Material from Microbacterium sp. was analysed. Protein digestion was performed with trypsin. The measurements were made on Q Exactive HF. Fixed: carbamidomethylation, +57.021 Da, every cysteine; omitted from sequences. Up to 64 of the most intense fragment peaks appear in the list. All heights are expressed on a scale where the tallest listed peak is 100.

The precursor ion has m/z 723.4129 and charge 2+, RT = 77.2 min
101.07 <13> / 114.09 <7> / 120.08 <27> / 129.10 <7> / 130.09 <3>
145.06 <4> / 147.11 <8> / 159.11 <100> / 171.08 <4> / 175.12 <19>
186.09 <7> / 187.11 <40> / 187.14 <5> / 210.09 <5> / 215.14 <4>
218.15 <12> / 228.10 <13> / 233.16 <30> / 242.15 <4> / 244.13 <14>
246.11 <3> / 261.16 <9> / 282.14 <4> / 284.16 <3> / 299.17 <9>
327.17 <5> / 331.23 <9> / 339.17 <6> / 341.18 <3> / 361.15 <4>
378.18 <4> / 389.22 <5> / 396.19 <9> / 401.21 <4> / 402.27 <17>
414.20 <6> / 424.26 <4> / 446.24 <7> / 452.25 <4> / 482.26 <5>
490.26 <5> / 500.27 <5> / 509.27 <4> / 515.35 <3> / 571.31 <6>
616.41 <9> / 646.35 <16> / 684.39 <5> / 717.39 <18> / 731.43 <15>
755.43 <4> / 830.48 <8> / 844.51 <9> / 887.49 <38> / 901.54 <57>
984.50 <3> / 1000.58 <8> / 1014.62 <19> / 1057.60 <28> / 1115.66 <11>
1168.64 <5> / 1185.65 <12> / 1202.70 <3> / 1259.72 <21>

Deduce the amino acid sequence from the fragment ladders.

Since the precursor at m/z 723.4129 has charge 2+, its neutral mass is 1444.811 Da.

y series, C-terminal end first, starting from the mass of water plus a proton (19.018):
y1 147.11: +128.09 = K
y2 218.15: +71.04 = A
y3 331.23: +113.08 = L/I
y4 402.27: +71.04 = A
y5 515.35: +113.08 = L/I
y6 616.41: +101.06 = T
y7 731.43: +115.02 = D
y8 844.51: +113.08 = L/I
y9 901.54: +57.03 = G
y10 1014.62: +113.08 = L/I
y11 1115.66: +101.04 = T
y12 1202.70: +87.04 = S
y13 1259.72: +57.02 = G
MH+ - last y ion: 186.10 = a gap, perhaps W, or S + V

b ladder as read from the N-terminus, with a proton (1.007) as the base:
b2 187.11: +186.10 = a gap, perhaps S + V
b3 244.13: +57.02 = G

Sequence with mass gaps: <186.10>GSTLGLDTLALAK. I and L are not distinguished.

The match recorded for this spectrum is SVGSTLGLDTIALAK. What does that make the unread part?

186.10 Da is SV, whose residues add up to 186.100.
The peptide's calculated mass is 1444.814 Da.

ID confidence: 0.99
Peak annotations:
* 147.11 = y1
* 218.15 = y2
* 331.23 = y3
* 402.27 = y4
* 515.35 = y5
* 616.41 = y6
* 731.43 = y7
* 844.51 = y8
* 901.54 = y9
* 1014.62 = y10
* 1115.66 = y11
* 1202.70 = y12
* 1259.72 = y13
* 187.11 = b2
* 244.13 = b3
* 129.10 = y1-H2O
* 130.09 = y1-NH3
* 414.20 = b5-H2O
* 159.11 = a2
* 145.06 = internal-GS
* 187.14 = internal-TL-CO
* 215.14 = internal-TL
* 228.10 = internal-GST-H2O
* 246.11 = internal-GST
Likely interfering peptide: FIQGLGLAGVTVDR [z=2] - y1 175.12, b2 261.16, b3 389.22, b4 446.24, y4 490.26, y6 646.35, y7 717.39, y8 830.48, y9 887.49, y10 1000.58, b11 1057.60, y12 1185.65